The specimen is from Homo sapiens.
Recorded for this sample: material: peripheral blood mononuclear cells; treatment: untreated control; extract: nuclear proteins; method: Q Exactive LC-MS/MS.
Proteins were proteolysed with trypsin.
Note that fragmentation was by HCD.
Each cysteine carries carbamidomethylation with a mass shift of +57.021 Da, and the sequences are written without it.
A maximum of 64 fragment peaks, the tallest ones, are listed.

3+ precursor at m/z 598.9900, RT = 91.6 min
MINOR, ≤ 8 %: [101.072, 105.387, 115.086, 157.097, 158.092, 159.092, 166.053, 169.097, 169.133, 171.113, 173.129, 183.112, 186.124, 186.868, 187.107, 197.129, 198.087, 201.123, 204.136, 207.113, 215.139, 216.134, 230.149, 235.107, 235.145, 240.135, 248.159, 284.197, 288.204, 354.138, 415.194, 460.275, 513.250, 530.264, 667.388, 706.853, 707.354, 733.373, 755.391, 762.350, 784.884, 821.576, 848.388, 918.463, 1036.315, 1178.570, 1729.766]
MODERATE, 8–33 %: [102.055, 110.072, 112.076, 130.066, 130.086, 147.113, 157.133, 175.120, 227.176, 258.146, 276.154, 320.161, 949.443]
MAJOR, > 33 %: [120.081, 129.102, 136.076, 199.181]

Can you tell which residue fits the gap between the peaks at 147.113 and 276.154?
The gap is 129.041, which matches glutamate (E), residue mass 129.043.

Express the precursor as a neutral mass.
By the relation M = (m/z − 1.00728) × 3, M is 1793.948 Da.

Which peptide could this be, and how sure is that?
{"IIGVYATKTDGTDAIEK": "99%"}

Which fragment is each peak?
129.102 y1-H2O, 136.076 imm Y, 199.181 a2, 147.113 y1, 258.146 y2-H2O, 130.086 y1-NH3, 320.161 internal-GVY, 949.443 y9, 102.055 imm E, 227.176 b2, 130.066 y2-NH3++, 276.154 y2, 460.275 y4, 707.354 y13++ iso1, 284.197 b3, 784.884 y15++, 706.853 y13++, 733.373 y7, 530.264 y10-H2O++, 848.388 y8, 1178.570 y11

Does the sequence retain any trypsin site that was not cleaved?
Cleavage was missed after K8, for a total of 1.

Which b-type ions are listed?
b2 and b3.

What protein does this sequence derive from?
BTB/POZ domain-containing protein KCTD18 (KCTD18, Q6PI47), residues 159 to 175.

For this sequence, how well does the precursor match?
The calculated m/z is 598.9876, so the error is +3.9 ppm.